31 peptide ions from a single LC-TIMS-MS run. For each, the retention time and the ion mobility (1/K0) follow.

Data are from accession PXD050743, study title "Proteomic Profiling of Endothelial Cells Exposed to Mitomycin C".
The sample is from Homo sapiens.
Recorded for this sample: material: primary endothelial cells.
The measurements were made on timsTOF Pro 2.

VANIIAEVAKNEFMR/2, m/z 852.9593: 51.1 min, 1/K0 1.165
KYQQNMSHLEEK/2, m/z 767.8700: 7.9 min, 1/K0 1.053
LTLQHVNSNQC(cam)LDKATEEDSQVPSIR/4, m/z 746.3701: 27.7 min, 1/K0 0.974
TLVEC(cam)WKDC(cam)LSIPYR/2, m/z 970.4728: 45.8 min, 1/K0 1.186
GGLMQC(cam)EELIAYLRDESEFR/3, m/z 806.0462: 56.2 min, 1/K0 1.059
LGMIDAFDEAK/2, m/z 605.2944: 39.3 min, 1/K0 0.957
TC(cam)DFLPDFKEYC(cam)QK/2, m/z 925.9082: 37.6 min, 1/K0 1.132
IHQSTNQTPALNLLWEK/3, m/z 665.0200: 42.6 min, 1/K0 0.864
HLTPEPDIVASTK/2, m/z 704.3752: 20.2 min, 1/K0 1.014
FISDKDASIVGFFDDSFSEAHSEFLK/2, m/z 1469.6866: 59.8 min, 1/K0 1.458
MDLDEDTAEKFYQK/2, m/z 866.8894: 26.7 min, 1/K0 1.149
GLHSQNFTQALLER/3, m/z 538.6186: 32.1 min, 1/K0 0.814
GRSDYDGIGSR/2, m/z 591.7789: 8.5 min, 1/K0 0.920
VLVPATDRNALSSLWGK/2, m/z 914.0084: 46.1 min, 1/K0 1.189
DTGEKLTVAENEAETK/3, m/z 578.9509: 14.2 min, 1/K0 0.876
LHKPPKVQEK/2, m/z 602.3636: 5.8 min, 1/K0 0.942
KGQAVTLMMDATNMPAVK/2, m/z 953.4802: 38.8 min, 1/K0 1.172
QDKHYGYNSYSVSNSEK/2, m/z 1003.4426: 10.0 min, 1/K0 1.133
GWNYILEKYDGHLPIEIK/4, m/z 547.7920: 52.1 min, 1/K0 0.878
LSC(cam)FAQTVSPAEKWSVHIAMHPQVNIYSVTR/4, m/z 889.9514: 49.3 min, 1/K0 1.142
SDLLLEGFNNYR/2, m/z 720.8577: 45.5 min, 1/K0 1.029
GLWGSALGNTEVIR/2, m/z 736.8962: 44.7 min, 1/K0 1.013
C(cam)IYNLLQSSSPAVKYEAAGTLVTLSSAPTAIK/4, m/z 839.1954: 57.1 min, 1/K0 1.116
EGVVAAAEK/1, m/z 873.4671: 7.4 min, 1/K0 1.079
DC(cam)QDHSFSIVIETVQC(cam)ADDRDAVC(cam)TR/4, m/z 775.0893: 45.5 min, 1/K0 0.990
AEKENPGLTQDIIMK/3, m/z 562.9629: 26.2 min, 1/K0 0.791
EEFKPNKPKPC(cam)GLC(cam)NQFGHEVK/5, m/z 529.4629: 16.2 min, 1/K0 0.875
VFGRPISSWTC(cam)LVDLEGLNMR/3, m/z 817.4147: 59.5 min, 1/K0 1.086
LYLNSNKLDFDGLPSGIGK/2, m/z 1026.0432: 46.9 min, 1/K0 1.217
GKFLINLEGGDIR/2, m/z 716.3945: 38.4 min, 1/K0 1.010
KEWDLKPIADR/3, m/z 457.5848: 20.7 min, 1/K0 0.781